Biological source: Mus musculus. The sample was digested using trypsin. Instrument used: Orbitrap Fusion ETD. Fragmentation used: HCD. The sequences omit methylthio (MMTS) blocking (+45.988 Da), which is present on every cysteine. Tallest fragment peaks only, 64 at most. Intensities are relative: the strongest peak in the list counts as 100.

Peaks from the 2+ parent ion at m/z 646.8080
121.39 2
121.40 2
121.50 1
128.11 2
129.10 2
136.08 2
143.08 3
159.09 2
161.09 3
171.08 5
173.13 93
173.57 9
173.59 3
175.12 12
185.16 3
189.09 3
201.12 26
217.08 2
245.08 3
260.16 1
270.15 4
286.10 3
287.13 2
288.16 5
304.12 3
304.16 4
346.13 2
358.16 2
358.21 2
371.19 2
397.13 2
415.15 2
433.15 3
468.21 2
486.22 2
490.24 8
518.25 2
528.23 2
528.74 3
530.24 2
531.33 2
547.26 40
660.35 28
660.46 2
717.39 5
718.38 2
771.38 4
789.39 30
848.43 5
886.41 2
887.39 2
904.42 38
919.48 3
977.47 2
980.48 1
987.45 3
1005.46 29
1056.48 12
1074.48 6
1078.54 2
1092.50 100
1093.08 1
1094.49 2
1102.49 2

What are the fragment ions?
175.12: y1 | 304.16: y2 | 490.24: y3 | 547.26: y4 | 660.35: y5 | 789.39: y6 | 904.42: y7 | 1005.46: y8 | 1092.50: y9 | 201.12: b2 | 288.16: b3 | 287.13: y2-NH3 | 530.24: y4-NH3 | 771.38: y6-H2O | 886.41: y7-H2O | 887.39: y7-NH3 | 987.45: y8-H2O | 1074.48: y9-H2O | 270.15: b3-H2O | 371.19: b4-H2O | 486.22: b5-H2O | 173.13: a2 | 260.16: a3 | 161.09: internal-ST-CO | 171.08: internal-ST-H2O | 189.09: internal-ST | 217.08: internal-TD | 245.08: internal-DE | 286.10: internal-STD-H2O | 304.12: internal-STD | 346.13: internal-TDE | 358.16: internal-DEL | 433.15: internal-STDE | 159.09: immonium W

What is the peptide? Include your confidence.
SLSTDELGWER - secure, 99%

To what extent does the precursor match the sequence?
Computed m/z 646.8095, giving -2.3 ppm error.

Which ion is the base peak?
m/z 1092.50 is due to y9, that is, the last 9 residues (STDELGWER), charge 1+.

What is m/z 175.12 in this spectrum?
It is y1 at m/z 175.12: the last residue (R), charge 1+.

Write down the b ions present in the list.
b2 and b3.